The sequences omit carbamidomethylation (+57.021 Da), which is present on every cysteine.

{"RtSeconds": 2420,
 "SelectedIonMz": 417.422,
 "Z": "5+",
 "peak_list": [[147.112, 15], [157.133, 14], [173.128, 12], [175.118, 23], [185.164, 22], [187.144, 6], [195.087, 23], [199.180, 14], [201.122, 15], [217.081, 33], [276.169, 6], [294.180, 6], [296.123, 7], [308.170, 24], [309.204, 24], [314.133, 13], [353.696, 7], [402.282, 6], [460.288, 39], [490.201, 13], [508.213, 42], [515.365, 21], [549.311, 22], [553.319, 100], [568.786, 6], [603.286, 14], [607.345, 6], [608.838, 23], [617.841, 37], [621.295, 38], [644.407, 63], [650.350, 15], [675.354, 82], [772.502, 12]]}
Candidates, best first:
  LGHPDTLN(+0.98)Q(+0.98)GEFKELVRK [99%]
Mods: deamidation on N8 and deamidation on Q9
Formula: C92H147N25O30
Calculated mass: 2082.0746 Da
Intensity explained: 69%
Species: Homo sapiens
Precursor neutral mass: 2082.074 Da
Order taken from the database: L1-H3, P4-T6, G10-E11, V16-R17
Explained peaks: 147.11 y1, 195.09 internal-GH, 217.08 internal-DT, 276.17 internal-FK, 296.12 internal-PDT-H2O, 308.17 b3, 314.13 internal-PDT, 402.28 y3, 460.29 y7(2+), 515.37 y4, 553.32 y9(2+), 603.29 b6-H2O, 608.84 y10-H2O(2+), 617.84 y10(2+), 621.30 b6, 644.41 y5, 675.35 y11(2+), 772.50 y6

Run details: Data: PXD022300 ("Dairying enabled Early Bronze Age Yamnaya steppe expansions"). Organism(s): Homo sapiens. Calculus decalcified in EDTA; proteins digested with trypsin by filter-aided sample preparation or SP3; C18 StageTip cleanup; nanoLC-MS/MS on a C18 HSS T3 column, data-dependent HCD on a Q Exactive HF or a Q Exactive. Conditions of this sample: material: dental calculus (ancient). Protease: trypsin. Acquired on Q Exactive HF.